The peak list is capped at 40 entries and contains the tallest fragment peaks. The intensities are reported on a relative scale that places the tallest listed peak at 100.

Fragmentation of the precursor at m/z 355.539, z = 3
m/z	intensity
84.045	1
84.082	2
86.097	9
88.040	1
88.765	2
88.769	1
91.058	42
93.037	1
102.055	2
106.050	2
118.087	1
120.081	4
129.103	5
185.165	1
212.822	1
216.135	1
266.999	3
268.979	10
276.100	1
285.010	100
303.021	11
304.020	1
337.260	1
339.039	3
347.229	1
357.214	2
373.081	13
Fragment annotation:
mz,ion
84.045,immonium E-H2O
84.082,immonium K-NH3
86.097,immonium L/I
88.040,immonium D
102.055,immonium E
120.081,immonium F
347.229,y3
357.214,b3
Potential peptides:
#1 KEVFDVSKL: strong
Molecular formula: C49H81N11O15 | Monoisotopic mass: 1063.5914 Da | Bond coverage: 2 of 8 | Taxon: Homo sapiens

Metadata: The sample is from Homo sapiens. Sample conditions: strain: HAP1; material: cultured cells; extract: HLA class I immunopeptides (W6/32 immunoprecipitation). Sample preparation did not include digestion with a protease. Mass spectrometer Q Exactive HF, fragmentation HCD.